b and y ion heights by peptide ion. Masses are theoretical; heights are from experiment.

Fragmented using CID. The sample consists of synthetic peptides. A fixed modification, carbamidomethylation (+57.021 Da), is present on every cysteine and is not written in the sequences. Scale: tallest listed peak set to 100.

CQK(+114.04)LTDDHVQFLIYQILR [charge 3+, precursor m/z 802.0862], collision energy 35
'288.203','7' y2
'289.096','9' b2
'346.708','2' y5^2+
'401.287','9' y3
'403.250','2' y6^2+
'430.700','2' b6^2+
'459.792','2' y7^2+
'488.214','2' b7^2+
'529.346','30' y4
'531.234','22' b3
'533.326','7' y8^2+
'556.743','14' b8^2+
'597.356','26' y9^2+
'606.277','21' b9^2+
'644.318','17' b4
'646.890','9' y10^2+
'670.307','30' b10^2+
'692.409','100' y5
'715.419','37' y11^2+
'743.841','29' b11^2+
'745.366','13' b5
'772.933','64' y12^2+
'805.493','25' y6
'830.446','22' y13^2+
'856.925','20' b13^2+
'860.393','25' b6
'880.970','85' y14^2+
'918.577','55' y7
'937.512','66' y15^2+
'938.457','81' b14^2+
'975.420','7' b7
'1002.486','9' b15^2+
'1058.581','55' y16^2+
'1059.028','75' b16^2+
'1065.646','66' y8
'1112.479','7' b8
'1115.570','7' b17^2+
'1193.704','64' y9
'1211.547','5' b9
'1292.772','16' y10
'1339.606','1' b10
'1429.831','3' y11
'1486.674','1' b11
'1544.858','1' y12

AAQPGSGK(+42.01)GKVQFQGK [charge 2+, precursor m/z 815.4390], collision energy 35
'271.140','1' b3
'332.193','1' y3
'398.701','1' b9^2+
'479.261','4' y4
'512.246','1' b6
'559.819','1' y10^2+
'603.336','1' y11^2+
'607.320','6' y5
'631.846','2' y12^2+
'649.846','1' b13^2+
'680.373','100' y13^2+
'706.388','6' y6
'739.373','4' b8
'742.386','1' b15^2+
'744.402','7' y14^2+
'779.920','7' y15^2+
'796.395','3' b9
'834.483','1' y7
'891.505','9' y8
'1023.558','5' b11
'1061.610','2' y9
'1118.632','5' y10
'1151.617','5' b12
'1205.664','2' y11
'1262.685','2' y12
'1298.685','2' b13
'1359.738','21' y13
'1426.744','3' b14

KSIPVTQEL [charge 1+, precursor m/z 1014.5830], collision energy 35
'389.203','4' y3
'426.271','10' b4
'490.251','8' y4
'525.340','6' b5
'626.387','7' b6
'686.372','100' y6
'754.446','11' b7
'799.456','12' y7
'883.488','21' b8
'886.488','2' y8